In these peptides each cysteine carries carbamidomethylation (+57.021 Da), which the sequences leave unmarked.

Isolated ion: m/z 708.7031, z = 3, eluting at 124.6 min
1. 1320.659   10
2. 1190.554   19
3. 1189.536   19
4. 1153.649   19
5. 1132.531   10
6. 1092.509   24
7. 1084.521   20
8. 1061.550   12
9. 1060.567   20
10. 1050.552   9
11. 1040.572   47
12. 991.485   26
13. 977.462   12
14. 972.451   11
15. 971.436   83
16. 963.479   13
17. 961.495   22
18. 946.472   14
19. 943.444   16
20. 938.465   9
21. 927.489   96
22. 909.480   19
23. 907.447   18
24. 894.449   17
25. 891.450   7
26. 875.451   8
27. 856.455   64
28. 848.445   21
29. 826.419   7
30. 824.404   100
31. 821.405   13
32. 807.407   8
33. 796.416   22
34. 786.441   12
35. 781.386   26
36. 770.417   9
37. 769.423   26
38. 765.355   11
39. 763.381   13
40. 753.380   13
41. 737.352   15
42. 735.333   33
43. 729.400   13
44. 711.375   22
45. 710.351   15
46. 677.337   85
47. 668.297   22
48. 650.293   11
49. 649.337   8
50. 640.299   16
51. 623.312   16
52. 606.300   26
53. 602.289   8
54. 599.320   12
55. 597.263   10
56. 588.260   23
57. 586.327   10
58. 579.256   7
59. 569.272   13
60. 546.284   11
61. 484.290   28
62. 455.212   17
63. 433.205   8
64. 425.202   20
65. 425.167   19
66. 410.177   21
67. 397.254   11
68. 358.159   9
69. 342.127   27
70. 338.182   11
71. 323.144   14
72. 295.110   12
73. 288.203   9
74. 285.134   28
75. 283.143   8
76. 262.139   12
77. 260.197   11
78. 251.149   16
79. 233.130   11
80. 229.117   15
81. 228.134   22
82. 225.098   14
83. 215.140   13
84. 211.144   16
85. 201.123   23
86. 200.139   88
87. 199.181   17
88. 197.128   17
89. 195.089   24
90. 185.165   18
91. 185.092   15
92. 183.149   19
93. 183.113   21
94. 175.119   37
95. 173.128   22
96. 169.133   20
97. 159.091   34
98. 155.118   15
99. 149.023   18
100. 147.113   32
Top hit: GHQSPVAFM(+15.99)IIASGLDSHLK (prob. 99%)
Modifications: oxidation on M9 | Chemical formula: C94H150N26O28S | Backbone bonds with an ion: 16 of 19 | Precursor neutral mass: 2123.087 Da | Order not shown by the fragments: G1-H2, P5-V6, G14-L15
Peaks accounted for: {"y1": 147.113, "b2": 195.089, "y2": 260.197, "b3": 323.144, "internal-SHL": 338.182, "y3": 397.254, "b4": 410.177, "y4": 484.290, "y5": 599.320, "b6": 606.300, "a7": 649.337, "b7": 677.337, "b15(2+)": 763.381, "y7": 769.423, "b8": 824.404, "y8": 856.455, "b9-CH4SO": 907.447, "y9-H2O": 909.480, "y9": 927.489, "a9": 943.444, "b9": 971.436, "y10": 1040.572, "b10": 1084.521, "y11": 1153.649}

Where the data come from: Species sampled: Schistosoma mansoni. The digesting enzyme was trypsin.